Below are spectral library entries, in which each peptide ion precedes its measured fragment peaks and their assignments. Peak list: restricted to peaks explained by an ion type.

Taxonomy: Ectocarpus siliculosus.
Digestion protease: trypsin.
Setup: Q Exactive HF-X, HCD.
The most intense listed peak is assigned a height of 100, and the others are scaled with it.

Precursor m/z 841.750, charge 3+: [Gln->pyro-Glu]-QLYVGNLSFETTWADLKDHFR
175.119 ... 36 y1
197.129 ... 63 a2
271.141 ... 30 int(VGN)
388.186 ... 73 b3
459.252 ... 65 y3
487.254 ... 29 b4
574.270 ... 26 y4
695.349 ... 26 y11++
771.392 ... 29 b7
815.447 ... 29 y6
833.399 ... 34 y13++
833.902 ... 40 y13++ isotope
876.918 ... 68 y14++
930.465 ... 34 y7
933.461 ... 38 y15++
990.482 ... 43 y16++
1001.512 ... 74 y8
1010.481 ... 51 y17-NH3++
1018.992 ... 100 y17++
1068.528 ... 26 y18++
1187.598 ... 53 y9
1389.670 ... 27 y11
Match confidence: very high

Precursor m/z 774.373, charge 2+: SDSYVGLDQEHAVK
110.071 ... 13 immonium H
129.103 ... 49 y1-H2O
130.087 ... 21 y1-NH3
136.076 ... 57 immonium Y
147.113 ... 48 y1
203.066 ... 35 b2
272.088 ... 36 b3-H2O
290.099 ... 48 b3
425.166 ... 19 a4
435.153 ... 31 b4-H2O
453.162 ... 20 b4
765.369 ... 16 parent-H2O++
826.409 ... 25 y7
996.512 ... 100 y9
1095.581 ... 37 y10
Match confidence: very high

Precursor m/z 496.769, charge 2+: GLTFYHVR
72.082 ... 9 immonium V
74.061 ... 6 immonium T
86.097 ... 100 immonium L/I
110.072 ... 8 immonium H
120.081 ... 9 immonium F
136.076 ... 7 immonium Y
143.118 ... 24 a2
158.093 ... 3 y1-NH3
171.113 ... 10 b2
175.119 ... 19 y1
187.145 ... 2 int(LT-CO)
215.140 ... 2 int(LT)
221.128 ... 6 int(TF-CO)
237.134 ... 3 int(HV)
249.124 ... 2 int(TF)
254.149 ... 4 b3-H2O
272.163 ... 3 b3
274.189 ... 2 y2
361.191 ... 4 y5++
402.712 ... 2 y6-H2O++
411.247 ... 7 y3
411.716 ... 6 y6++
574.309 ... 12 y4
721.378 ... 8 y5
822.427 ... 9 y6
Match confidence: very high

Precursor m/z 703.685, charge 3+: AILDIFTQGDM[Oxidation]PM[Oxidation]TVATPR
145.097 ... 14 int(AT-CO)
157.134 ... 100 a2
173.092 ... 17 int(AT)
175.119 ... 26 y1
185.129 ... 84 b2
201.123 ... 27 int(TV)
221.129 ... 19 int(FT-CO)
229.118 ... 27 int(LD)
230.113 ... 15 int(TQ)
233.165 ... 21 int(IF-CO)
245.097 ... 13 int(M[Oxidation]P)
249.123 ... 19 int(FT)
261.159 ... 17 int(IF)
272.172 ... 44 y2
298.212 ... 15 b3
320.092 ... 10 int(GDM[Oxidation])
342.203 ... 27 int(ILD)
373.221 ... 28 y3
413.240 ... 70 b4
435.727 ... 10 y8-H2O++
444.256 ... 56 y4
444.734 ... 51 y8++
498.331 ... 9 a5
526.330 ... 12 b5
543.326 ... 28 y5
644.374 ... 47 y6
659.294 ... 11 y12-H2O++
791.415 ... 12 y7
824.464 ... 51 y8-CH4SO
888.462 ... 80 y8
971.498 ... 10 y9-CH4SO
1035.500 ... 10 y9
1143.545 ... 24 y11-CH4SO
1207.546 ... 26 y11
Match confidence: very high